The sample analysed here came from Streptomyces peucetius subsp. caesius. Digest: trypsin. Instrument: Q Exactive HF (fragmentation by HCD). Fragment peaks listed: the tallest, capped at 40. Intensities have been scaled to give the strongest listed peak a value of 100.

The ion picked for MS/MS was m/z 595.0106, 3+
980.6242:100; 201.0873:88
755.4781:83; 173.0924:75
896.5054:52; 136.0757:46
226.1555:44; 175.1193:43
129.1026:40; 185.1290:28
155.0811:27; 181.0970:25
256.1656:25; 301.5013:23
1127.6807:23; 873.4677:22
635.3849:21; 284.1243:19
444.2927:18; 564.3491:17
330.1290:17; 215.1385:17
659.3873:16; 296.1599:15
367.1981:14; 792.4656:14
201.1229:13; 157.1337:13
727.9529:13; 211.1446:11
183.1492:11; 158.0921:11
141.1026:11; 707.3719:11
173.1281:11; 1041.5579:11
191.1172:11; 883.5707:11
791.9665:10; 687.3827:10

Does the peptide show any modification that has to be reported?
Nope.

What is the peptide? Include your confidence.
AEEALAAFPKPTLAVVR (confidence 99%)

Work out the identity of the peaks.
175.12: y1, 444.29: y4, 755.48: y7, 883.57: y8, 980.62: y9, 1127.68: y10, 564.35: y10++, 635.38: y12++, 791.97: y15++, 201.09: b2, 330.13: b3, 158.09: y1-NH3, 173.09: a2, 157.13: internal AL-CO, 185.13: internal AL, 215.14: internal TL, 226.16: internal PK, 256.17: internal ALA, 792.47: y15++ isotope

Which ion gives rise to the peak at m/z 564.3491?
Identity of m/z 564.3491: y10++ - the last 10 residues (FPKPTLAVVR), charge 2+.